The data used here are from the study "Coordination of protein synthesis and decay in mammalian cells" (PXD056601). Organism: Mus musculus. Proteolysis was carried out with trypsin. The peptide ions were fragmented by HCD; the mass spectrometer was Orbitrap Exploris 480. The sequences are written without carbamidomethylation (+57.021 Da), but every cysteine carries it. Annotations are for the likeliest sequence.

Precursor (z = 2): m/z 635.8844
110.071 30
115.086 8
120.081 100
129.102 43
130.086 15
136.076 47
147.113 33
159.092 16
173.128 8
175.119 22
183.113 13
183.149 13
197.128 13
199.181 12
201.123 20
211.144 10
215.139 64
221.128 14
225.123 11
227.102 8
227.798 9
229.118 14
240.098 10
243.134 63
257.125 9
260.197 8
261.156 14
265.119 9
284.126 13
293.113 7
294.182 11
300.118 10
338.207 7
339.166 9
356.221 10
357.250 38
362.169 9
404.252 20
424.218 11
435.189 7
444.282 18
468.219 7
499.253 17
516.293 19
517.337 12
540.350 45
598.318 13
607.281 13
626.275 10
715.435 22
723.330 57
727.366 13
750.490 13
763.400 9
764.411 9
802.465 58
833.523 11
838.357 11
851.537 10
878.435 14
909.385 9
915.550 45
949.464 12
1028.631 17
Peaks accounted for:
  147.113 y1 +K
  260.197 y2 +I
  357.250 y3 +P
  444.282 y4 +S
  715.435 y7 +GTL
  802.465 y8 +S
  915.550 y9 +L
  1028.631 y10 +I
  243.134 b2 +EL
  356.221 b3 +I
  129.102 y1-H2O
  130.086 y1-NH3
  225.123 b2-H2O
  338.207 b3-H2O
  215.139 a2
Putative IDs:
  ELILSGTLSPIK - firm, 99%
Modified residues: none
Molecular formula: C58H103N13O18
Error: -0.1 ppm
Intensity explained: 36%
Cleavages seen: 8 of 11
Protein match: Protein prenyltransferase alpha subunit repeat containing 1 (Ptar1, A0A494B9V8)
Protein positions: 110-121
Taxon: Mus musculus
Neutral mass: 1269.754 Da
Stretches of unproven order: E1-L2, G6-L8
Probably mixed in: KQGLLPLTFADPSDYNK/3 at m/z 636.34, with y2 261.156, y3 424.218, b5 540.350, y5 626.275, y6 723.330, b7 750.490, y7 838.357, b8 851.537